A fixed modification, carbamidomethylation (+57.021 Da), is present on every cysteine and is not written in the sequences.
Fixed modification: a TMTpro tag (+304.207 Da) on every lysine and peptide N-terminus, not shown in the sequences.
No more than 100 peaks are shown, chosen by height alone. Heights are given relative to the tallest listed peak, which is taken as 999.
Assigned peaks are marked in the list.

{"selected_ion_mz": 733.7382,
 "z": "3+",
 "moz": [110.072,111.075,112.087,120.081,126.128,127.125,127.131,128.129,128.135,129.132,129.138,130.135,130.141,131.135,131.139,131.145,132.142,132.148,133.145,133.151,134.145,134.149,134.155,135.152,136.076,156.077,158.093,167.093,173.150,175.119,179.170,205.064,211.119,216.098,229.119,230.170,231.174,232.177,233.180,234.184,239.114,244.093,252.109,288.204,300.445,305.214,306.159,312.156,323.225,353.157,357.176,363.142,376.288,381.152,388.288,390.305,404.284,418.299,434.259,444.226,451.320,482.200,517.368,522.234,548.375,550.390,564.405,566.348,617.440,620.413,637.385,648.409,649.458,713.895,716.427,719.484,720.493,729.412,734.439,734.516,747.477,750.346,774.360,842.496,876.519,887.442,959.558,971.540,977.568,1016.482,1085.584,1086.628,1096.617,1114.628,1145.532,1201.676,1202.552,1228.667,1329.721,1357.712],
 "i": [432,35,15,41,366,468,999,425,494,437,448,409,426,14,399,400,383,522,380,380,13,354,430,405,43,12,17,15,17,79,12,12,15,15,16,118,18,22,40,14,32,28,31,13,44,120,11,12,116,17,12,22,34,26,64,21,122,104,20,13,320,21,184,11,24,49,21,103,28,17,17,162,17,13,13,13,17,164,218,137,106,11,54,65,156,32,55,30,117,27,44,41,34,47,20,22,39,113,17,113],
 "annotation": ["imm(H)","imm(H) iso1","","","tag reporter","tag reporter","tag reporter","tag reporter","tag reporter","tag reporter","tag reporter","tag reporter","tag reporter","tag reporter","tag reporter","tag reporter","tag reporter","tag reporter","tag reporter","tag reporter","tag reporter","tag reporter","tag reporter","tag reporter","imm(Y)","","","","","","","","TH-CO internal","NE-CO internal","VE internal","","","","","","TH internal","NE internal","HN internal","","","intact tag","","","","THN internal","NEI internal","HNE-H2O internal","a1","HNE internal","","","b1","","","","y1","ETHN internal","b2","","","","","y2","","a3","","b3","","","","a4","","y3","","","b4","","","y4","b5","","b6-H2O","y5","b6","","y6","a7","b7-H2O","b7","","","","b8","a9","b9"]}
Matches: {"VLMVETHNEIYDK": "almost certain, 99%"}
Mods: only the fixed ones; Formula: C86[13C]14H161N19[15N]4O29S; Calculated monoisotopic mass: 2198.1902 Da; Error: +1.2 ppm; Share of listed intensity explained: 87%; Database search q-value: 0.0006; Source protein: Transforming growth factor beta-1 proprotein (TGFB1, P01137); Location: 111-123; Observed mass: 2198.193 Da; Order taken from the database: none

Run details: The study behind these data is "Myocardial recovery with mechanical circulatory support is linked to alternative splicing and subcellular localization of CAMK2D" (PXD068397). Organism of origin: Homo sapiens. Digestion protease: trypsin. Measured on Q Exactive HF-X. Where isotope peaks gave a fragment's charge, it was converted to its singly charged m/z.